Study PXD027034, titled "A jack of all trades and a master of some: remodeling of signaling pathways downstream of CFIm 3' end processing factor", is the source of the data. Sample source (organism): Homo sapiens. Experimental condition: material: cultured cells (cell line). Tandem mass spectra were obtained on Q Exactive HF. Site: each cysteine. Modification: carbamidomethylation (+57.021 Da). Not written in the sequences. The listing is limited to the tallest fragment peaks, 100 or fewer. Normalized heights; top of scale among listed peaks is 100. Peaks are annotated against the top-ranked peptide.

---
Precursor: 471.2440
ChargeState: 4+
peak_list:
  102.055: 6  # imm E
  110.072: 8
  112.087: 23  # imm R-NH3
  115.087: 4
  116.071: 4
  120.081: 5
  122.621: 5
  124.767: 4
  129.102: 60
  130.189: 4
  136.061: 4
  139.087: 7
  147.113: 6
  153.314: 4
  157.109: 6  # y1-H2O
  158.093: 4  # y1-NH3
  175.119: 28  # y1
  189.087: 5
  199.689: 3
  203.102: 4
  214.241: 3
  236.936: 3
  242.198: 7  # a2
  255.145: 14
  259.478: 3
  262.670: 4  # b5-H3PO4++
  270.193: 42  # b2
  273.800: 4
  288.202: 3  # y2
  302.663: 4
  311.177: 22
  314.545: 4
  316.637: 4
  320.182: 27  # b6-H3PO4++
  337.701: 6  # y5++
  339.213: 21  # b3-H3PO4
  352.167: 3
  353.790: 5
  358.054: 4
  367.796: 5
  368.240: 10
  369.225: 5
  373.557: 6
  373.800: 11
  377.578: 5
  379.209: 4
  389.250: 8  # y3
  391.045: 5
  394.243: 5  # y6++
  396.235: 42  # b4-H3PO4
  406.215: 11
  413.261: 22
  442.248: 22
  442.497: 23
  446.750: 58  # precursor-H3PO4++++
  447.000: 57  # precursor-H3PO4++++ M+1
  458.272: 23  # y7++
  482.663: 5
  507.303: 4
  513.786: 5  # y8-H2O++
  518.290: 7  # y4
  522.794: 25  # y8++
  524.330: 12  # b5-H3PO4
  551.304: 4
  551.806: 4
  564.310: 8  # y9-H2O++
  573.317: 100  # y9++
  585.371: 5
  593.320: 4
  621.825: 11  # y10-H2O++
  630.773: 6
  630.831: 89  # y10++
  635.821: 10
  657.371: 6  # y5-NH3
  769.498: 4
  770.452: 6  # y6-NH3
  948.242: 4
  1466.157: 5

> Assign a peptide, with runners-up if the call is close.
RLS[Phospho]GKDTEQIRETLR (high, 99%)

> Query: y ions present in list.
y1, y2, y3, y4, y5, y6, y7, y8, y9 and y10.